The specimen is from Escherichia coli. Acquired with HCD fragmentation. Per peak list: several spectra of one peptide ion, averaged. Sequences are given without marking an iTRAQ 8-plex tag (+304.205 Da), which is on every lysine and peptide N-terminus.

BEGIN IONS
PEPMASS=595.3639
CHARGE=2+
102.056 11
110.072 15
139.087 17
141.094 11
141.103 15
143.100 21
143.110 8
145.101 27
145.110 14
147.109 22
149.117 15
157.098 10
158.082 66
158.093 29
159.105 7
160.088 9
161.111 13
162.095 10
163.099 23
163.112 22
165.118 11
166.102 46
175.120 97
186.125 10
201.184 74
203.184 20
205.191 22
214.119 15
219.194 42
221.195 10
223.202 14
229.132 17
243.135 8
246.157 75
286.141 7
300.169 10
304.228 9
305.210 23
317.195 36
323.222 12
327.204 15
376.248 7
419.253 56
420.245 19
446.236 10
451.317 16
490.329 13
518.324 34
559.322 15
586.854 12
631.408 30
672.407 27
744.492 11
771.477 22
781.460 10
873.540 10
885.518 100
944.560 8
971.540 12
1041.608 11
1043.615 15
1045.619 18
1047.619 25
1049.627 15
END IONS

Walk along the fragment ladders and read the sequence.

For precursor m/z 595.3639 and charge 2+: neutral mass 1188.713 Da.

The y ladder begins at 19.018 (water plus a proton) and is read from the C-terminus:
y1 175.120: +156.102 = R
y2 246.157: +71.037 = A
y3 317.195: +71.038 = A
y4 446.236: +129.041 = E
y5 559.322: +113.086 = L/I
y6 672.407: +113.085 = L/I
y7 771.477: +99.070 = V
MH+ minus the last y ion: 418.24 = N with the terminal +304.21

Reading from the N-terminal end, the b series starts at a proton (1.007):
b1 419.253: +418.246 = N with the terminal +304.21
b2 518.324: +99.071 = V
b3 631.408: +113.084 = L/I
b4 744.492: +113.084 = L/I
b5 873.540: +129.048 = E
Delta (MH+ - H2O - last b): 298.17 = an unresolved gap

The matched sequence, NVLIEAAR, has a theoretical mass of 1188.713 Da. Telling L from I takes more than these masses.

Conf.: very strong, 99%
Fragment assignments: 175.120 (y1 +R); 246.157 (y2 +A); 317.195 (y3 +A); 446.236 (y4 +E); 559.322 (y5 +I); 672.407 (y6 +L); 771.477 (y7 +V); 419.253 (b1 +N); 518.324 (b2 +V); 631.408 (b3 +L); 744.492 (b4 +I); 873.540 (b5 +E); 158.093 (y1-NH3); 229.132 (y2-NH3); 300.169 (y3-NH3); 490.329 (a2); 586.854 (precursor-NH3++); 102.056 (immonium E); 305.210 (tag ion)